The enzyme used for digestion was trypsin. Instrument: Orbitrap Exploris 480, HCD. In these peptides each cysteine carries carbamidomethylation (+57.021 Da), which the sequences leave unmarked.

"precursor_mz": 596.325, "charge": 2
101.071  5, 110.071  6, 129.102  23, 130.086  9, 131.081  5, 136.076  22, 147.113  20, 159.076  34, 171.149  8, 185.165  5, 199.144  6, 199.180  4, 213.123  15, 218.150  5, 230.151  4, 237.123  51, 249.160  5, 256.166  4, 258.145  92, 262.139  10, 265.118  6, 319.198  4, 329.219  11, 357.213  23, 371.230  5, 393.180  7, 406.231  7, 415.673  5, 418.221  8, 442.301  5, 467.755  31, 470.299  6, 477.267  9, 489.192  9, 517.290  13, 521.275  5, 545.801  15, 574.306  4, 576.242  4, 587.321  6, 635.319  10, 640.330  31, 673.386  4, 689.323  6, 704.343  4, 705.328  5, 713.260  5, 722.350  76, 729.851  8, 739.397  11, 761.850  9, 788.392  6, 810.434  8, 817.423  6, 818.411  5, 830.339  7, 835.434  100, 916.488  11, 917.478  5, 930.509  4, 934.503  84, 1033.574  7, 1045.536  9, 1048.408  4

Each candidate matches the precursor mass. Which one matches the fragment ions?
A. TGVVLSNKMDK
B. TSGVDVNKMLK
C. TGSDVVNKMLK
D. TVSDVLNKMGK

Answer A: TGVVLSNKMDK.

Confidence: very strong
Annotation: 147.113: y1, 262.139: y2, 393.180: y3, 521.275: y4, 635.319: y5, 722.350: y6, 835.434: y7, 418.221: y7++, 934.503: y8, 467.755: y8++, 1033.574: y9, 517.290: y9++, 545.801: y10++, 159.076: b2, 258.145: b3, 357.213: b4, 470.299: b5, 930.509: b9, 1045.536: b10, 129.102: y1-H2O, 130.086: y1-NH3, 704.343: y6-H2O, 705.328: y6-NH3, 817.423: y7-H2O, 818.411: y7-NH3, 916.488: y8-H2O, 917.478: y8-NH3, 131.081: a2, 230.151: a3, 329.219: a4, 442.301: a5, 587.321: precursor-H2O++, 171.149: internal-VV-CO, 199.144: internal-VV, 256.166: internal-GVV
Likely interfering peptide: TYGGHGEQM(+15.99)AVYASTAK, 3+, precursor 596.27. Ions: 218.150: y2, 265.118: b2, 319.198: y3, 406.231: y4, 477.267: y5, 640.330: y6, 739.397: y7, 810.434: y8, 830.339: b8